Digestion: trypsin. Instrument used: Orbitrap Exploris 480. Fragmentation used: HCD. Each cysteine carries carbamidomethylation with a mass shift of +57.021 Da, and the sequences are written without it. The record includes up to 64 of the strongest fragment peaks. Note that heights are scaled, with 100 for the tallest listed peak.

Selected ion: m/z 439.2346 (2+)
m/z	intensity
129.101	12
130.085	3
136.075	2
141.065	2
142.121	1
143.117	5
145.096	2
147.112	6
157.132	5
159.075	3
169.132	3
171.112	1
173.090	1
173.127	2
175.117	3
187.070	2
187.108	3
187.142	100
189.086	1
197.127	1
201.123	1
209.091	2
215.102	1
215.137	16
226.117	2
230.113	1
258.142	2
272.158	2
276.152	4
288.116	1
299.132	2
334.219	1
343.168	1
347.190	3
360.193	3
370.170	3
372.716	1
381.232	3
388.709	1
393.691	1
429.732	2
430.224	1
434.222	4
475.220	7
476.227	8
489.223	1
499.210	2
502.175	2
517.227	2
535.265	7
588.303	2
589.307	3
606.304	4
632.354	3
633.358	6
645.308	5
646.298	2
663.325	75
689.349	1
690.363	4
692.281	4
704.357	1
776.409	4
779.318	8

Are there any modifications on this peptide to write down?
Negative.

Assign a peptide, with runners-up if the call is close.
TLGATSAEK - very strong, 99%

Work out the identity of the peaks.
147.112: y1+
276.152: y2+
347.190: y3+
434.222: y4+
535.265: y5+
606.304: y6+
663.325: y7+
776.409: y8+
388.709: y8++
215.137: b2+
272.158: b3+
129.101: y1-H2O+
130.085: y1-NH3+
258.142: y2-H2O+
645.308: y7-H2O+
646.298: y7-NH3+
197.127: b2-H2O+
187.142: a2+
430.224: precursor-H2O++
141.065: int. SA-H2O
143.117: int. LG-CO
145.096: int. AT-CO
159.075: int. SA
171.112: int. LG
173.090: int. AT
189.086: int. TS
230.113: int. GAT
288.116: int. SAE

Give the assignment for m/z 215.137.
What appears at m/z 215.137 is b2+, namely the first 2 residues (TL), charge 1+.

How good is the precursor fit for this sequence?
The m/z should be 439.2349 in theory, so the error is -0.7 ppm.